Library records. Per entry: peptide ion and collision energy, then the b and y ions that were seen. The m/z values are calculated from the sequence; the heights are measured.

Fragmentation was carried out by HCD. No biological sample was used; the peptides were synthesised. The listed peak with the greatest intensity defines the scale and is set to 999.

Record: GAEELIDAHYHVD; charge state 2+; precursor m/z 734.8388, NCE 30
129.066 | 370 "b2"; 134.045 | 30 "y1"; 233.113 | 190 "y2"; 258.108 | 490 "b3"
370.172 | 370 "y3"; 387.151 | 709 "b4"; 485.225 | 40 "y8++"; 500.235 | 589 "b5"
533.235 | 280 "y4"; 541.767 | 140 "y9++"; 606.288 | 140 "y10++"; 613.319 | 170 "b6"
618.786 | 440 "b11++"; 668.320 | 150 "b12++"; 670.294 | 350 "y5"; 670.810 | 160 "y11++"
706.328 | 70 "y12++"; 741.331 | 430 "y6"; 799.383 | 60 "b8"; 856.358 | 999 "y7"
936.442 | 90 "b9"; 969.442 | 999 "y8"; 1082.526 | 470 "y9"; 1099.505 | 110 "b10"
1211.569 | 180 "y10"; 1236.564 | 120 "b11"

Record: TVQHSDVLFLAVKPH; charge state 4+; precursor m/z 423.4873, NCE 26
156.077 | 140 "y1"; 201.123 | 170 "b2"; 233.624 | 30 "b4++"; 240.650 | 60 "y4++"
253.130 | 699 "y2"; 276.169 | 210 "y5++"; 329.182 | 20 "b3"; 332.711 | 300 "y6++"
334.654 | 20 "b6++"; 381.224 | 230 "y3"; 384.188 | 30 "b7++"; 406.245 | 230 "y7++"
440.730 | 40 "b8++"; 454.922 | 100 "y12+++"; 462.787 | 100 "y8++"; 480.293 | 430 "y4"
497.609 | 200 "y13+++"; 514.264 | 30 "b9++"; 530.631 | 250 "y14+++"; 551.330 | 999 "y5"
569.835 | 20 "y10++"; 613.351 | 90 "y11++"; 664.414 | 460 "y6"; 668.300 | 60 "b6"
681.880 | 130 "y12++"; 767.368 | 170 "b7"; 811.482 | 190 "y7"; 880.452 | 240 "b8"
924.567 | 10 "y8"; 1027.521 | 80 "b9"

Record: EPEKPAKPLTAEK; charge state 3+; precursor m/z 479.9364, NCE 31
147.113 | 220 "y1"; 227.103 | 30 "b2"; 276.155 | 90 "y2"; 329.692 | 919 "y6++"
347.193 | 110 "y3"; 393.740 | 30 "y7++"; 429.258 | 20 "y8++"; 448.240 | 460 "y4"
477.785 | 370 "y9++"; 541.832 | 110 "y10++"; 561.324 | 310 "y5"; 646.348 | 50 "b12++"
654.880 | 40 "y12++"; 658.377 | 999 "y6"; 786.472 | 40 "y7"; 857.509 | 30 "y8"
954.562 | 80 "y9"

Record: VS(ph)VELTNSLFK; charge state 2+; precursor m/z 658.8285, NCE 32
147.113 | 160 "y1"; 267.074 | 90 "b2"; 294.181 | 270 "y2"; 407.265 | 110 "y3"
494.297 | 140 "y4"; 495.185 | 40 "b4"; 608.340 | 280 "y5"; 709.388 | 999 "y6"
822.472 | 929 "y7"; 951.515 | 899 "y8"; 1050.583 | 200 "y9"; 1217.581 | 70 "y10"

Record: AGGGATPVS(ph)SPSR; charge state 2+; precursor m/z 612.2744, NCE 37
129.066 | 500 "b2"; 175.119 | 589 "y1"; 186.087 | 340 "b3"; 243.109 | 939 "b4"
314.146 | 300 "b5"; 359.204 | 519 "y3"; 405.181 | 999 "y7++"; 415.194 | 210 "b6"
446.236 | 589 "y4"; 455.705 | 230 "y8++"; 613.234 | 230 "y5"; 809.355 | 599 "y7"